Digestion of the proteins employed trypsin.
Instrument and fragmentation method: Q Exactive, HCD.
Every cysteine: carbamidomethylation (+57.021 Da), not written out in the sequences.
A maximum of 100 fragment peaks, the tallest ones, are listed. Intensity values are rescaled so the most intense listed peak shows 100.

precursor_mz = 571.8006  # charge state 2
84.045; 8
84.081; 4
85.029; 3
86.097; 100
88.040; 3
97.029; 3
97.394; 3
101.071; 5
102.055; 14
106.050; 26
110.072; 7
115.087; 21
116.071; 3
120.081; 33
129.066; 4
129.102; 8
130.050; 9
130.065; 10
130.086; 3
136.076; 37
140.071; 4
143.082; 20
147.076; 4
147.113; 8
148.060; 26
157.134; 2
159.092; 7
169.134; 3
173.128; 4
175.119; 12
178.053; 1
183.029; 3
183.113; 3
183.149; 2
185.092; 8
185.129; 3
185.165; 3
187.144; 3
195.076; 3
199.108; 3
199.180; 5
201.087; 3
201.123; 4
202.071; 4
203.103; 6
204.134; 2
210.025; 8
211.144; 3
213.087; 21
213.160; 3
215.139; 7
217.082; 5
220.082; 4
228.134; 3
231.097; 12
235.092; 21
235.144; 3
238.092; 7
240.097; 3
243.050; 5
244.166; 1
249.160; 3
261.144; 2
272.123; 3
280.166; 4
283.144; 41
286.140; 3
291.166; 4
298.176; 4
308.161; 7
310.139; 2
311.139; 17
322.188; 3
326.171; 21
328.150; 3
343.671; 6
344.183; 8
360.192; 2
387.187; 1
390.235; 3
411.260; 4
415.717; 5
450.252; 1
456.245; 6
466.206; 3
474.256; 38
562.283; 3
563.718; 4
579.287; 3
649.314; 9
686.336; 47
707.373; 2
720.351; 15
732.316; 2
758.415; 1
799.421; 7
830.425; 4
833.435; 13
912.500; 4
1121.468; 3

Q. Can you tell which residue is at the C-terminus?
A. K, that is, lysine.

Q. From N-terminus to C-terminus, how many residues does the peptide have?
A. 10 residues.

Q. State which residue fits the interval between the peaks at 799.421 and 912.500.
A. Between the peaks lies a gap of 113.079, matching leucine or isoleucine (L/I), for which the residue mass is 113.084.

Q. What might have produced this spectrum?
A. ETIIPDPTEK
Estimated confidence: 0.99

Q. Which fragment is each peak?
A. 147.113 -> y1 | 474.256 -> y4 | 686.336 -> y6 | 343.671 -> y6(2+) | 799.421 -> y7 | 912.500 -> y8 | 231.097 -> b2 | 344.183 -> b3 | 129.102 -> y1-H2O | 130.086 -> y1-NH3 | 456.245 -> y4-H2O | 286.140 -> y5-H2O(2+) | 213.087 -> b2-H2O | 326.171 -> b3-H2O | 102.055 -> a1 | 203.103 -> a2 | 310.139 -> PDP internal | 328.150 -> PTE internal | 84.045 -> Imm-E-H2O | 84.081 -> Imm-K-NH3 | 86.097 -> Imm-L/I | 88.040 -> Imm-D

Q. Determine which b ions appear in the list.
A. b2 and b3.